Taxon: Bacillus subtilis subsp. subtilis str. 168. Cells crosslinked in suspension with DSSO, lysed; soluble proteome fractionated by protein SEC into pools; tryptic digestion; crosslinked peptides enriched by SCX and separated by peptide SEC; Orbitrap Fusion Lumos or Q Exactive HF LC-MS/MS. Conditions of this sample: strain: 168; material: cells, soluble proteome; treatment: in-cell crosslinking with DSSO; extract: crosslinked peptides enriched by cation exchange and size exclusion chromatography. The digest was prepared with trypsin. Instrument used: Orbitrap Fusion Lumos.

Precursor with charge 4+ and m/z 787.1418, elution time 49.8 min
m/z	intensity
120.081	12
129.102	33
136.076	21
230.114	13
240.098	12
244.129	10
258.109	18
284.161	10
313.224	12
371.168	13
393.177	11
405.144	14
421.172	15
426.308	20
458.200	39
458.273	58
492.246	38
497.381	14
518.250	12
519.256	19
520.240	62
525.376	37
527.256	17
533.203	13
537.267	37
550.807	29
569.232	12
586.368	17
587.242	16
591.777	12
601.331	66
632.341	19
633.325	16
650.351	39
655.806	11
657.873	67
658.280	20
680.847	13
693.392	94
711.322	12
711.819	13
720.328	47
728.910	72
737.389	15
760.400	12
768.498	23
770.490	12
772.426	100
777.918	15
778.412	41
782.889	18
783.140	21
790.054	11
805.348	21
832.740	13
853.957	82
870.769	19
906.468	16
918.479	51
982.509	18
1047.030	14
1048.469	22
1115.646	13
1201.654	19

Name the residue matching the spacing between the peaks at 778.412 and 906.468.
They sit 128.056 apart, and that matches glutamine (Q) (residue mass 128.059).

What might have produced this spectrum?
QPDPVLQQM(+15.99)EQEYSAAITTNDALKPVSR (0.99)

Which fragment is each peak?
mz,ion
772.426,y15(2+)
693.392,y13(2+)
853.957,y16(2+)
728.910,y14(2+)
657.873,y12(2+)
601.331,y11(2+)
520.240,b5-17
458.273,y4
918.479,y17(2+)
778.412,b7
650.351,b6
537.267,b5
550.807,y10(2+)
783.140,precursor-17(4+) iso1
136.076,imm(Y)
632.341,b6-18
1201.654,y11
519.256,b5-18
982.509,y18(2+)
782.889,precursor-17(4+)
258.109,internal EQ
586.368,y5
906.468,b8
633.325,b6-17
421.172,b4-17
1047.030,y19(2+)
405.144,internal QM(+15.99)E
533.203,internal QQM(+15.99)E
230.114,internal SAA
832.740,y22(3+)
313.224,internal ALK
770.490,y7
760.400,b7-18
240.098,internal EQ-18
790.054,y21(3+)
393.177,internal YSAA
284.161,internal PVS

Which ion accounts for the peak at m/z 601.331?
m/z 601.331 is identified as y11(2+), representing the last 11 residues (TTNDALKPVSR), charge 2+.